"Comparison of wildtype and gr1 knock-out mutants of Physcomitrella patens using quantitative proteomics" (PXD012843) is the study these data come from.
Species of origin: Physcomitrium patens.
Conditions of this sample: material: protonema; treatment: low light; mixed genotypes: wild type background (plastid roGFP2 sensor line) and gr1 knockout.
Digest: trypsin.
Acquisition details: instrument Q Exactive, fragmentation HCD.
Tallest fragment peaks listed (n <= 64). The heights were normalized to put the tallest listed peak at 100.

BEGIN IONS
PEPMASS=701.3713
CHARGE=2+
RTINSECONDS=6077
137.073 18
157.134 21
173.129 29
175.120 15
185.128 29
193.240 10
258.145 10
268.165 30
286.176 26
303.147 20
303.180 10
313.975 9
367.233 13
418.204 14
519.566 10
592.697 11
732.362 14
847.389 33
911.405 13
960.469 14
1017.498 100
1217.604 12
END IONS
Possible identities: {"LATVGLDNTVENR": 0.99}
Modifications: none
Formula: C58H100N18O22
Calculated monoisotopic mass: 1400.7260 Da
Precursor error: +1.5 ppm
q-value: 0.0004
Taxon: Physcomitrium patens
Observed mass: 1400.728 Da
Ion assignments:
y9: 1017.498
y7: 847.389
b3-18: 268.165
b2: 185.128
b3: 286.176
a2: 157.134
y1: 175.120
y6: 732.362
y8: 960.469
y3: 418.204
b4-18: 367.233
y11: 1217.604
int(TVG): 258.145